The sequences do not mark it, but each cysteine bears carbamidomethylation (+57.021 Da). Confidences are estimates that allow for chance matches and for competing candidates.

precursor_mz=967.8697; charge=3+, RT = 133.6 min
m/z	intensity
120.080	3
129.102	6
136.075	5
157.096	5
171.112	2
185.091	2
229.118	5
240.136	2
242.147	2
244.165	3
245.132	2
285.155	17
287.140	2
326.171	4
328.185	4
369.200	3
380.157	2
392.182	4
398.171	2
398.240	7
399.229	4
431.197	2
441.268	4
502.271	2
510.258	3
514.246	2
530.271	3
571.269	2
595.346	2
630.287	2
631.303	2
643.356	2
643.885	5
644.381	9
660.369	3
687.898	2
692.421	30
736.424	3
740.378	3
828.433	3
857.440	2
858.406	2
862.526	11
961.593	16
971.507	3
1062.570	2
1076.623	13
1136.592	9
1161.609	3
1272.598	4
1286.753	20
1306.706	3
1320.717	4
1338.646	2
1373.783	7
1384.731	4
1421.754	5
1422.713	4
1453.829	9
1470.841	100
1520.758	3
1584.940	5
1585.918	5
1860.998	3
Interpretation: GVQLMLDAVIDYLPSPLDVK[+42.0106]PIIGHR
Match probability: 90%
Modifications: acetylation on K20 | Chemical formula: C133H217N33O37S | Precursor mass error: +1.3 ppm | Matched intensity: 70% | Bond coverage: 12 of 25 | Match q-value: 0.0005 | Species: Staphylococcus aureus | Measured neutral mass: 2900.587 Da
Fragment assignments:
y3 369.200
y6 692.421
y7 862.526
y8 961.593
y9 1076.623
y11 1286.753
y11²⁺ 643.885
y12 1373.783
y13 1470.841
b2 157.096
b3 285.155
b4 398.240
b8 828.433
y13-NH3 1453.829
a2 129.102
AV internal 171.112
PS internal 185.091
LD internal 229.118
LM internal 245.132
PLD internal 326.171
VID internal 328.185
IDY internal 392.182
MLDA internal 431.197
PSPLD internal 510.258
PLDVK[+42.0106] internal 595.346
immonium Y 136.075

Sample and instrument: The specimen is from Staphylococcus aureus. The proteins were cleaved with trypsin. The peptides were measured on Orbitrap Fusion Lumos.